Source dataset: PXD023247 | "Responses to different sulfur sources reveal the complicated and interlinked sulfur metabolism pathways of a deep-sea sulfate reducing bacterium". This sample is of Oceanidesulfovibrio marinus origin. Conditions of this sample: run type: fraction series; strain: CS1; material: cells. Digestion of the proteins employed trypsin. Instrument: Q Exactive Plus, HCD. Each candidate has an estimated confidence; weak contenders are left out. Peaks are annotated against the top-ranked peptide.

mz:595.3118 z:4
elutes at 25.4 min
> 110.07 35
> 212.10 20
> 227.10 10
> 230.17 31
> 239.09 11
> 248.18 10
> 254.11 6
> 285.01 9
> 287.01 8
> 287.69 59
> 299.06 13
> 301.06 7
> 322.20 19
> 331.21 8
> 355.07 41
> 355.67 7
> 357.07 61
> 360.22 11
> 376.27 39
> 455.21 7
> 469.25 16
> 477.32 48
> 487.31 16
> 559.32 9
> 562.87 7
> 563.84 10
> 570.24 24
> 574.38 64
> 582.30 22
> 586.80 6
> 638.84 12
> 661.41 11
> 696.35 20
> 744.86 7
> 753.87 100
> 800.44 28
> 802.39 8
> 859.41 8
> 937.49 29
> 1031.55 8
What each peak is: {"y1": 376.27, "y2": 477.32, "y3": 574.38, "y3 2+": 287.69, "y4": 661.41, "y4 2+": 331.21, "b5": 800.44, "b6": 937.49, "b6 2+": 469.25, "b8 2+": 582.30, "b9 2+": 638.84, "b10 2+": 696.35, "b11 2+": 753.87, "b12 2+": 802.39, "b13 2+": 859.41, "y4-H2O 2+": 322.20, "b11-H2O 2+": 744.86, "internal-PN": 212.10, "internal-PE": 227.10, "internal-PELD": 455.21, "internal-PELDD": 570.24, "H immonium": 110.07, "intact tag": 230.17}
Possible sequences:
* [+229.1629]-QLEAEHPELDDPNSPTK[+229.1629] | confident, 99%
Mods: a TMT 6/10/11-plex tag on the N-terminus and a TMT 6/10/11-plex tag on K17
Formula: C97[13C]8H166N24[15N]2O36
Mass error: +0.6 ppm
Bond coverage: 11 of 16
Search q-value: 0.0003
Protein match: DNA ligase (ligA, A0ABX6ND56)
Taxon: Oceanidesulfovibrio marinus
Precursor neutral mass: 2377.218 Da
Residues whose order the peaks leave open: Q1-E5, P7-E8